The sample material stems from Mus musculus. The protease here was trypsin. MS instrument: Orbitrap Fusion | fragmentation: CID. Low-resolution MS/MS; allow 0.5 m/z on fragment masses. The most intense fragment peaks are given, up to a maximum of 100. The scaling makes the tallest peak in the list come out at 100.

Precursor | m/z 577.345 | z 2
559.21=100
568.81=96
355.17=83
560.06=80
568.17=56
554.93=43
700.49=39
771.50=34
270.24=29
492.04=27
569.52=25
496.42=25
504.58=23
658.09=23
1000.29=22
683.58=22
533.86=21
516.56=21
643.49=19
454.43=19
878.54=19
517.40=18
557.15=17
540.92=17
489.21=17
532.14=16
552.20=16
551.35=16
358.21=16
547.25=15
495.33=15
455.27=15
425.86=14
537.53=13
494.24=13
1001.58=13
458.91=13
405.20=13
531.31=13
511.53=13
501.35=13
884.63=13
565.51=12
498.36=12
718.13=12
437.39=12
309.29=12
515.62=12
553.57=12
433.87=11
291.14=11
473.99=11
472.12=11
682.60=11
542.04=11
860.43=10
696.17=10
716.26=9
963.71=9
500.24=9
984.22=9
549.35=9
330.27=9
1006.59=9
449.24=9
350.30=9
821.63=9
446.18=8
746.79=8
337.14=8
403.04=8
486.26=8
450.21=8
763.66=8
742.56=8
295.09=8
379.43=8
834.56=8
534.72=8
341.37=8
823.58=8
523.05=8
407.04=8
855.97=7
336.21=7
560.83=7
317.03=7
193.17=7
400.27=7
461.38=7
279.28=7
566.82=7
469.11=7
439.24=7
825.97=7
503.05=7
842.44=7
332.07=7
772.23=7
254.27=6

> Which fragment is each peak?
439.24 y4, 496.42 y5 +G, 643.49 y6 +F, 700.49 y7 +G, 771.50 y8 +A, 884.63 y9 +L, 270.24 b3 +AVV, 454.43 b5 +LA, 568.81 p-H2O²⁺

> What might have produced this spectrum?
AVVLAGFGGLNK(+8), confident, 99%

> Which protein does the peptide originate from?
Synaptic vesicle membrane protein VAT-1 homolog-like (Vat1l, Q80TB8), residues 42 to 53.

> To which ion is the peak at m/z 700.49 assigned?
The peak at m/z 700.49 is assigned to y7, which represents the last 7 residues (GFGGLNK), charge 1+.